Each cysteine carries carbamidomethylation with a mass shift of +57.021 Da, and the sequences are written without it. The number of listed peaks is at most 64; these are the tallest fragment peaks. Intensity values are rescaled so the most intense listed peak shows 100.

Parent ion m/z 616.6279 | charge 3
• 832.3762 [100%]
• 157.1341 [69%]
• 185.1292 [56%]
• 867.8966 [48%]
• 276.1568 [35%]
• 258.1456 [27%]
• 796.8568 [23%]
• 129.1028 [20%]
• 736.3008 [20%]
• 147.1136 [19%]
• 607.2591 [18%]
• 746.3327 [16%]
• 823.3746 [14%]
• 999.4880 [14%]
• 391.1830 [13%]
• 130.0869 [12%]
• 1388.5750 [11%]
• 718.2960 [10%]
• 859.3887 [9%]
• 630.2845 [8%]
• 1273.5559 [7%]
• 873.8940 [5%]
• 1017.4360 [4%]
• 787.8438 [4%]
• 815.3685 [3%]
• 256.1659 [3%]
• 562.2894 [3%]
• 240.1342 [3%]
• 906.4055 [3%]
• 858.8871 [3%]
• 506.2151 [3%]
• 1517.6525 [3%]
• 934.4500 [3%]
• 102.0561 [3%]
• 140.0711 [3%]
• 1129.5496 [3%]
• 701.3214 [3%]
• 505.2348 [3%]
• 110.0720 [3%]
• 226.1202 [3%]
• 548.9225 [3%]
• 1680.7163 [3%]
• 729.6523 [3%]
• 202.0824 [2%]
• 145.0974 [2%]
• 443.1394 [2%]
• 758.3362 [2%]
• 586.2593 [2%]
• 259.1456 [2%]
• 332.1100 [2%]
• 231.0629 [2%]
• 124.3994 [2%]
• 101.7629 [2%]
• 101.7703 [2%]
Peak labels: 102.06 [immonium E]; 129.10 [y1-H2O]; 130.09 [y1-NH3]; 147.11 [y1]; 157.13 [a2]; 185.13 [b2]; 231.06 [DD internal]; 256.17 [b3]; 258.15 [y2-H2O]; 276.16 [y2]; 332.11 [TDD internal]; 391.18 [y3]; 506.22 [y4]; 607.26 [y5]; 718.30 [y6-H2O]; 736.30 [y6]; 746.33 [y13++]; 796.86 [y14++]; 823.37 [y15-H2O++]; 832.38 [y15++]; 858.89 [y16-H2O++]; 859.39 [y16-NH3++]; 867.90 [y16++]; 906.41 [y8]; 999.49 [b10]; 1017.44 [y9-NH3]
Peptide call: LAATGREDQGIETDDEK
Assignment confidence: secure, 99%
Modifications: none | Calculated monoisotopic mass: 1846.8545 Da | Precursor error: +4.0 ppm | Explained intensity: 85% | Precursor neutral mass: 1846.862 Da | Order not fixed by the main ion series: G5-Q9

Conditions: The sample was taken from Homo sapiens. Experimental condition: method: Q Exactive, LC-MS/MS. Enzyme: trypsin. MS/MS fragmentation: HCD.